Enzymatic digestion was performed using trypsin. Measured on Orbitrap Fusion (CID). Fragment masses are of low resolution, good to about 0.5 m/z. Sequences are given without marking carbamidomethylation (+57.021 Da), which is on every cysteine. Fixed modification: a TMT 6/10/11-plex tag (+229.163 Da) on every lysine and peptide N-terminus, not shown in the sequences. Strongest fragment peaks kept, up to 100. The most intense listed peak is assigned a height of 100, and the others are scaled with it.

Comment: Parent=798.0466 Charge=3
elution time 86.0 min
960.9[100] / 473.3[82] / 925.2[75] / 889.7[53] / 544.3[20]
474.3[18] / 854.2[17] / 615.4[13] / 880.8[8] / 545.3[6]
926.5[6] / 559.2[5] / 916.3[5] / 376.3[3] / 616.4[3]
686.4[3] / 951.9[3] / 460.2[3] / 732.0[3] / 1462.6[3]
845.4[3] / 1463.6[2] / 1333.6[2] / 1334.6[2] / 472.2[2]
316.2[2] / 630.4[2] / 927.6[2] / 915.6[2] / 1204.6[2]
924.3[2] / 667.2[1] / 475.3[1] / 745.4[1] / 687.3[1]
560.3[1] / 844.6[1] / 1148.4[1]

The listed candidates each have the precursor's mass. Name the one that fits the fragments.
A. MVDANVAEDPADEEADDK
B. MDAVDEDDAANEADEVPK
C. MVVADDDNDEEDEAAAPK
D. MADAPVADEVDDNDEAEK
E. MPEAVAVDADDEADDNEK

Answer: C

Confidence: 99%
Fragment matches: 376.3: y1; 460.2: b2; 473.3: y2; 474.3: y2 iso1; 544.3: y3; 545.3: y3 iso1; 559.2: b3; 560.3: b3 iso1; 615.4: y4; 616.4: y4 iso1; 630.4: b4; 686.4: y5; 687.3: y5 iso1; 732.0: b11++; 745.4: b5; 854.2: b13++; 880.8: b14-H2O++ or b14-NH3++; 889.7: b14++; 925.2: b15++; 1204.6: b9; 1333.6: b10; 1334.6: b10 iso1; 1462.6: b11; 1463.6: b11 iso1